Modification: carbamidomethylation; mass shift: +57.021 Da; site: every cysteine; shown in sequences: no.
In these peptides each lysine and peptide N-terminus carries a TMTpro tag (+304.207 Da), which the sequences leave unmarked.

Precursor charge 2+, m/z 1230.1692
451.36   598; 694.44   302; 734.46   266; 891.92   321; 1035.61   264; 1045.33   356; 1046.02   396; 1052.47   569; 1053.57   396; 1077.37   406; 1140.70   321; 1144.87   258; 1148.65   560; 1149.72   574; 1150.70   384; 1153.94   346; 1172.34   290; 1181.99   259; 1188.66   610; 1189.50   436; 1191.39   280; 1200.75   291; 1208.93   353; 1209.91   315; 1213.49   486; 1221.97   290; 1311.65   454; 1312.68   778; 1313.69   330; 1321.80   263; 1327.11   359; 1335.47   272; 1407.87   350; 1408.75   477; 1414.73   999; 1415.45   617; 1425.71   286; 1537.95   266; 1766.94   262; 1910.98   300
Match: LFETQESGDLNEELVK 90%
Modifications: only the fixed ones
Formula: C96[13C]14H177N21[15N]4O37
Precursor mass error: +6.1 ppm
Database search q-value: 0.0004
Source protein: E3 ubiquitin-protein ligase MIB1 (MIB1, Q86YT6)
Position in protein: 422-437
Species: Homo sapiens
Precursor neutral mass: 2458.324 Da
Order taken from the database: L1-E3, T4-E6, S7-D9, N11-V15
Peak labels:
451.36   598 (y1); 694.44   302 (b3); 734.46   266 (unknown); 891.92   321 (unknown); 1035.61   264 (y6); 1045.33   356 (unknown); 1046.02   396 (unknown); 1052.47   569 (b6); 1053.57   396 (b6 13C); 1077.37   406 (unknown); 1140.70   321 (unknown); 1144.87   258 (unknown); 1148.65   560 (y7); 1149.72   574 (unknown); 1150.70   384 (unknown); 1153.94   346 (unknown); 1172.34   290 (unknown); 1181.99   259 (unknown); 1188.66   610 (unknown); 1189.50   436 (unknown); 1191.39   280 (unknown); 1200.75   291 (unknown); 1208.93   353 (unknown); 1209.91   315 (unknown); 1213.49   486 (unknown); 1221.97   290 (p-NH3^2+); 1311.65   454 (b9); 1312.68   778 (unknown); 1313.69   330 (unknown); 1321.80   263 (unknown); 1327.11   359 (unknown); 1335.47   272 (unknown); 1407.87   350 (y10); 1408.75   477 (unknown); 1414.73   999 (unknown); 1415.45   617 (unknown); 1425.71   286 (unknown); 1537.95   266 (unknown); 1766.94   262 (unknown); 1910.98   300 (unknown)

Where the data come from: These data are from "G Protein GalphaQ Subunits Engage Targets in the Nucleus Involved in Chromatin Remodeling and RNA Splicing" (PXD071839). Organism: Homo sapiens. Sample details: strain: HEK293A; material: cells; extract: streptavidin pulldown of biotinylated proteins; multiplexed conditions: Galphaq(Q209L)-TurboID, Galphaq(wild type)-TurboID, TurboID-CaaX control. Cleavage enzyme: trypsin. The instrument in this experiment was Orbitrap Fusion; ions were fragmented by CID. The fragment scans are low resolution (about ±0.5 m/z).